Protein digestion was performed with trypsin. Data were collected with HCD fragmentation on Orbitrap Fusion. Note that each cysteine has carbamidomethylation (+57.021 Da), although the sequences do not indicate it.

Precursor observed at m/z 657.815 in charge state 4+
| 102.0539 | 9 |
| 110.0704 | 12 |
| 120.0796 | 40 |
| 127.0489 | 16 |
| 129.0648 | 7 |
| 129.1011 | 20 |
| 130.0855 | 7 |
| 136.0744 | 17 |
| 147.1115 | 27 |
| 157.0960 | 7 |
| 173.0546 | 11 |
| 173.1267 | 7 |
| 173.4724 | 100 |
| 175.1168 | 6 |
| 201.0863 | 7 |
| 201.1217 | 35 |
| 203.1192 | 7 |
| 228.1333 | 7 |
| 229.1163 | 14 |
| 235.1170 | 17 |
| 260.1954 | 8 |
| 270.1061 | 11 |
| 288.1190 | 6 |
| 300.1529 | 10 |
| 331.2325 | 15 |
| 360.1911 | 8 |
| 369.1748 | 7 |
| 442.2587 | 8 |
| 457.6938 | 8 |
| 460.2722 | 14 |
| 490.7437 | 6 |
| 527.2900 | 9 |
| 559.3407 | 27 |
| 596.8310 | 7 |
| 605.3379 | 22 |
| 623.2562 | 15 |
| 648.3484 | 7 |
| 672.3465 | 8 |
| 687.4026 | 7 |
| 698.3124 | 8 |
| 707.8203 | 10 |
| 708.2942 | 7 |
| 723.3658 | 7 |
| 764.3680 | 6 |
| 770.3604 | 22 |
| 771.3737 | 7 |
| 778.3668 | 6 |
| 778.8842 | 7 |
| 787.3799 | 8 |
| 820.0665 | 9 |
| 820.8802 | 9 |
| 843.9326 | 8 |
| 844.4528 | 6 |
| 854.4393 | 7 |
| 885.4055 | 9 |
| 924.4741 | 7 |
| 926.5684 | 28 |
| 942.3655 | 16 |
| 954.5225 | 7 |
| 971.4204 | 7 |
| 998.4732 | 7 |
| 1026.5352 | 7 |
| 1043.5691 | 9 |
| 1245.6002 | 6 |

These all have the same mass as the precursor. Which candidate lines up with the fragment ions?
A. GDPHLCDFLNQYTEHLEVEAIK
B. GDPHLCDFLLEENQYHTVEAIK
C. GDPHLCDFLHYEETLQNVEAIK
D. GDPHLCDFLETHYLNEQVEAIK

Option D: GDPHLCDFLETHYLNEQVEAIK. Count the b and y ions that match: 9 for A, 9 for B, 9 for C and 13 for D.

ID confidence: 0.99
Annotation:
120.0796 Imm-F
559.3407 y5
147.1115 y1
129.1011 y1-H2O
136.0744 Imm-Y
942.3655 b8
623.2562 int. PHLCD
331.2325 y3
460.2722 y4
110.0704 Imm-H
270.1061 b3
173.0546 b2
300.1529 int. VEA
102.0539 Imm-E
1043.5691 y9
442.2587 y4-H2O
672.3465 y11 2+
843.9326 y14 2+
260.1954 y2
687.4026 y6
778.8842 y13-NH3 2+
130.0855 y1-NH3
971.4204 b16 2+
1026.5352 y9-NH3